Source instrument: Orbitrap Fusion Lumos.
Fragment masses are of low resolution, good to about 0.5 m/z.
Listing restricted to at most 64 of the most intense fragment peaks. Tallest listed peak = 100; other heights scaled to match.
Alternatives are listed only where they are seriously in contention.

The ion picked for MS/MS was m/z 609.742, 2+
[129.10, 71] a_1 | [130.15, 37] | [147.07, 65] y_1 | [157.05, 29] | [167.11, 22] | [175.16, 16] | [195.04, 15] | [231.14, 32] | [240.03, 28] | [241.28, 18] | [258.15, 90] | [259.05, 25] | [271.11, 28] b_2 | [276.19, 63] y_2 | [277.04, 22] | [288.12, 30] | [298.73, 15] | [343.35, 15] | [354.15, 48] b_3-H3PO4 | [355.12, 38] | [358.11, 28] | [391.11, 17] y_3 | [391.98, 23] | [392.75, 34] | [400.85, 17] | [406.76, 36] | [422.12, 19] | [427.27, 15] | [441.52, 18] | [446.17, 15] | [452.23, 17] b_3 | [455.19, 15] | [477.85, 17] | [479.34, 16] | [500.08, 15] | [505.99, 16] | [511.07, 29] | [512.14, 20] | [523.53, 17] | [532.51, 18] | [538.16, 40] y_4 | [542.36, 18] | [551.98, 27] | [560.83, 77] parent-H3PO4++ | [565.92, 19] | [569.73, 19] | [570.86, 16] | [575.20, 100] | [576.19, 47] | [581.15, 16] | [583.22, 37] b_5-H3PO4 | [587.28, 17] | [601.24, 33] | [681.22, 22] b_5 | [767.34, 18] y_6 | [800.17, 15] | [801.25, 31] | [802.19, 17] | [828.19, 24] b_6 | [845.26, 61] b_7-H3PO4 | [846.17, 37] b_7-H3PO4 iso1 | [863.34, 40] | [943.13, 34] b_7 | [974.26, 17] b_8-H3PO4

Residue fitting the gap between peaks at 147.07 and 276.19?
The gap comes to 129.12. The residue that fits is glutamate (E), residue mass 129.04.

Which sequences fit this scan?
RNT[+79.9663]NDFDEK
Reliability: high, 99%

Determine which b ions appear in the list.
b2, b3, b5, b6 and b7.

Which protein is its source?
Protein diaphanous homolog 3 (Diaph3, Q9Z207), residues 673 to 681.

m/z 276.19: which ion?
That peak, m/z 276.19, is y_2: the last 2 residues (EK), charge 1+.

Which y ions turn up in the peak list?
y1, y2, y3, y4 and y6.